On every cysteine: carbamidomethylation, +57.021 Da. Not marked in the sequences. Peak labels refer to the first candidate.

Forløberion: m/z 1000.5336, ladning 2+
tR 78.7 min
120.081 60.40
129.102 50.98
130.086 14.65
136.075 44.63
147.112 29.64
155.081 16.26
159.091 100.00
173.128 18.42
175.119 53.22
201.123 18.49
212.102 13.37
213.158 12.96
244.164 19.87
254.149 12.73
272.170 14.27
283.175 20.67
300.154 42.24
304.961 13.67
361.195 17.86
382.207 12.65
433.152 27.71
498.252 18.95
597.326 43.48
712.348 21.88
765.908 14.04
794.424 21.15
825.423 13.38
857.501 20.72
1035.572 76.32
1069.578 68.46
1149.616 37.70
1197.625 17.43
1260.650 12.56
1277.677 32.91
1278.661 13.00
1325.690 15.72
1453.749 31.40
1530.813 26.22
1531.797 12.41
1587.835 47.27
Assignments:
mz,ion
155.081,internal GP
159.091,W immonium
175.119,y1
212.102,internal NP
254.149,internal PGV
300.154,b3
361.195,y2
382.207,internal PGVQ
498.252,y3
597.326,y4
712.348,y5
765.908,y13(2+)
794.424,y14(2+)
825.423,y6
1035.572,y8
1149.616,y9
1260.650,y10-NH3
1277.677,y10
1530.813,y13
1587.835,y14
Top hit: ADLIGPGVQNPLLDVHWR [0.99]
PTMs: none
Cleavages seen: 12 of 17
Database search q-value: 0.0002
From protein: Chromosome transmission fidelity protein 18 homolog (Chtf18, Q8BIW9)
Protein positions: 190-207
Neutral mass: 1999.053 Da
Order not shown by the fragments: A1-L3, P6-V8, P11-L12

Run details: The sample originates from Mus musculus. Enzyme used for proteolysis: trypsin. Note that the data were acquired on Q Exactive HF with HCD fragmentation.